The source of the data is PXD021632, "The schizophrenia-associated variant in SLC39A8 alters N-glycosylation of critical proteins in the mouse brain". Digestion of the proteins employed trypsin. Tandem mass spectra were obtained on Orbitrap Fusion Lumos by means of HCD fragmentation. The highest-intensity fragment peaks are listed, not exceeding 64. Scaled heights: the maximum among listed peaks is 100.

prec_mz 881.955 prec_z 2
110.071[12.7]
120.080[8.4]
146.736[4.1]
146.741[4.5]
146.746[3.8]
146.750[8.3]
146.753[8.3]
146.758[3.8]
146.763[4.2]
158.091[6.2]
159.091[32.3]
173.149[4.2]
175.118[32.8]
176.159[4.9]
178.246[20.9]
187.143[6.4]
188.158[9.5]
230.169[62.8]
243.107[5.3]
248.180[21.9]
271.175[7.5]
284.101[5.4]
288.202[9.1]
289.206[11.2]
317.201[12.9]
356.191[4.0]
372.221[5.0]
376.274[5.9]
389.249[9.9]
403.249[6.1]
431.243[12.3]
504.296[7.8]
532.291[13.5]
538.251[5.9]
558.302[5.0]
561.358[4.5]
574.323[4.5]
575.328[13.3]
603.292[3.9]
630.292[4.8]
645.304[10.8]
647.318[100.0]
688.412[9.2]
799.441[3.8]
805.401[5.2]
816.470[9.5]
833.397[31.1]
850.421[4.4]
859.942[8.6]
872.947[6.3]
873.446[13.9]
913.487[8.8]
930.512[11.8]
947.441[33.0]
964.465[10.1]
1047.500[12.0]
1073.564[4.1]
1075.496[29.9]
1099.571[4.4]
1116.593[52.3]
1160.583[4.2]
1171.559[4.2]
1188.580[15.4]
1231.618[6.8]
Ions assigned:
m/z 175.118: y1 +R
m/z 288.202: y2 +L
m/z 389.249: y3 +T
m/z 575.328: y4 +W
m/z 688.412: y5 +L
m/z 816.470: y6 +Q
m/z 930.512: y7 +N
m/z 1116.593: y8 +W
m/z 1231.618: y9 +D
m/z 317.201: b1 +(tmt)-S
m/z 431.243: b2 +N
m/z 532.291: b3 +T
m/z 647.318: b4 +D
m/z 833.397: b5 +W
m/z 947.441: b6 +N
m/z 1075.496: b7 +Q
m/z 1188.580: b8 +L
m/z 158.091: y1-NH3
m/z 271.175: y2-NH3
m/z 372.221: y3-NH3
m/z 558.302: y4-NH3
m/z 799.441: y6-NH3
m/z 913.487: y7-NH3
m/z 1099.571: y8-NH3
m/z 630.292: b4-NH3
m/z 1171.559: b8-NH3
m/z 289.206: a1
m/z 403.249: a2
m/z 504.296: a3
m/z 805.401: a5
m/z 1047.500: a7
m/z 1160.583: a8
m/z 872.947: precursor-H2O++
m/z 873.446: precursor-NH3++
m/z 243.107: int. NQ
m/z 356.191: int. NQL
m/z 159.091: immonium W
m/z 230.169: cleaved tag
Assignment: (tmt)-SNTDWNQLWTLR
Estimated confidence: confident
Modifications: a TMT 6/10/11-plex tag on the N-terminus | Calculated monoisotopic mass: 1761.9001 Da | Matched intensity: 76% | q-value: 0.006